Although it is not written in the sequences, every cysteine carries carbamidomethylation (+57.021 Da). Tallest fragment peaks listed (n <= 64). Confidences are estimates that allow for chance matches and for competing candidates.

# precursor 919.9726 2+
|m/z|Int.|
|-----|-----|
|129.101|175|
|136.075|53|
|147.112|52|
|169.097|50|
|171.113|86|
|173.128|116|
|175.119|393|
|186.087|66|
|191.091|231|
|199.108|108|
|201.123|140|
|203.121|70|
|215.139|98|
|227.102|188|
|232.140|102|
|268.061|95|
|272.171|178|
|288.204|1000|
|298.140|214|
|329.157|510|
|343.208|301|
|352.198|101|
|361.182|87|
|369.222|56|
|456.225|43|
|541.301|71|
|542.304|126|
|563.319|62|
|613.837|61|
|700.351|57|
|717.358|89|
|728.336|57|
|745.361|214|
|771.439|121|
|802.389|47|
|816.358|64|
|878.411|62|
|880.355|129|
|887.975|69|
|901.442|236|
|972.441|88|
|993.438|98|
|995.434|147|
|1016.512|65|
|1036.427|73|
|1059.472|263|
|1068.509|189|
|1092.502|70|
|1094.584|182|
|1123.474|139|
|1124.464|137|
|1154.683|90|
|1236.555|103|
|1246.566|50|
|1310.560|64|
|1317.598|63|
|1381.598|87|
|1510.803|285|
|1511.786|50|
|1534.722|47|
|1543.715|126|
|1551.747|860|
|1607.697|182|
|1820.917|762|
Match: RGDGPYVPPEPVATDLR, probability 90%
PTMs: none
Elemental formula: C81H127N23O26
Calculated monoisotopic mass: 1837.9323 Da
Source protein: Thiol-disulfide oxidoreductase YkuV (ykuV, A0ABY3Z2H3)
Location: 167-183
Measured neutral mass: 1837.931 Da
Residues whose order the peaks leave open: R1-D3, G4-V7, P8-E10, P11-D15
Marked peaks: 136.075: immonium Y | 175.119: y1 | 288.204: y2 | 329.157: b3 | 728.336: b7-17 | 745.361: b7 | 771.439: y7 | 1068.509: b10 | 1094.584: y10 | 1510.803: y14 | 1534.722: b15-17 | 1551.747: b15

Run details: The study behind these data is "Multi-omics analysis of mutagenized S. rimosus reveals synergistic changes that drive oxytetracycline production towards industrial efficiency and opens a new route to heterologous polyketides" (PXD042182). The biological source of the sample is Streptomyces rimosus subsp. rimosus. Recorded for this sample: material: cells. enzyme=trypsin. Instrument: Q Exactive HF. Peaks come from MaxQuant's processed lists, in which most multiply charged fragments are given as 1+.